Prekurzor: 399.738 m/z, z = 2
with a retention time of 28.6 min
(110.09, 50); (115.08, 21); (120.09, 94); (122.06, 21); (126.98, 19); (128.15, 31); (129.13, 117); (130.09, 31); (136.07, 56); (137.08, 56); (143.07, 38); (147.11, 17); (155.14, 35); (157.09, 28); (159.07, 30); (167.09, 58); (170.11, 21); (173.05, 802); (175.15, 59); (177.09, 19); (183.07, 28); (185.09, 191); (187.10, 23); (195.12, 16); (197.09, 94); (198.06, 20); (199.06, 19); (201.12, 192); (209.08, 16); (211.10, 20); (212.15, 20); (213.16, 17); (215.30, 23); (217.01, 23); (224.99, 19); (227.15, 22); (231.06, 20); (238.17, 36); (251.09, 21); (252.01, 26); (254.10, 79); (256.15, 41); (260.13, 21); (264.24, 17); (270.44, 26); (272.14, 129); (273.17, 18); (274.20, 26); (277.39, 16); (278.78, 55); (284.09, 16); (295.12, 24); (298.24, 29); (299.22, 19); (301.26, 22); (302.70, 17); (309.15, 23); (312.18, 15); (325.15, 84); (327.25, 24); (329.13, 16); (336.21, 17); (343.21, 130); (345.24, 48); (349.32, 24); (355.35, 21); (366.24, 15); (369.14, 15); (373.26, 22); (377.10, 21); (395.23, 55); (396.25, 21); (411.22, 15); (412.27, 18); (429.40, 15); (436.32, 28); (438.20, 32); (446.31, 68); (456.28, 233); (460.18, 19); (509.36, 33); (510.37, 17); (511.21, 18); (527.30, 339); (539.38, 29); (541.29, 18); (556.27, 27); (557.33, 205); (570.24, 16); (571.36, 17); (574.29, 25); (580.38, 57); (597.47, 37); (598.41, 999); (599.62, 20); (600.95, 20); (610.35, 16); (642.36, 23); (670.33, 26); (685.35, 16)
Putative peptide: SLAALASR[+10.0083], almost certain
PTMs: a heavy SILAC label on R8
Formula: C27[13C]6H61N7[15N]4O11
Calculated monoisotopic mass: 797.4635 Da
Matched intensity: 55%
Bonds covered: 3 of 7
Residues whose order the peaks leave open: S1-L2, A4-S7
Fragment annotation: y6+ = 598.41, a2+ = 173.05, y5+ = 527.30, y4+ or b5+ = 456.28, b2+ = 201.12, y1+ = 185.09, y3+ or b4+ = 343.21, y2+ or b3+ = 272.14, b4-H2O+ or y3-H2O+ = 325.15, y1-H2O+ = 167.09, y6-H2O+ = 580.38, b2-H2O+ = 183.07

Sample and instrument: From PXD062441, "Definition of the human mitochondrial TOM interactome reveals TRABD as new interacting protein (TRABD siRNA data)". The sample comes from Homo sapiens. Conditions of this sample: strain: HEK293 Flp-In T-REx; material: whole cell lysate; medium: SILAC DMEM high glucose with 10% dialyzed FBS; time: 72 h after siRNA transfection; silac mix: TRABD siRNA versus non-targeting siRNA. The digesting enzyme was trypsin. Tandem mass spectra were obtained on Orbitrap Ascend by means of HCD fragmentation. Fragments were measured at unit resolution, so match them within 0.5 m/z.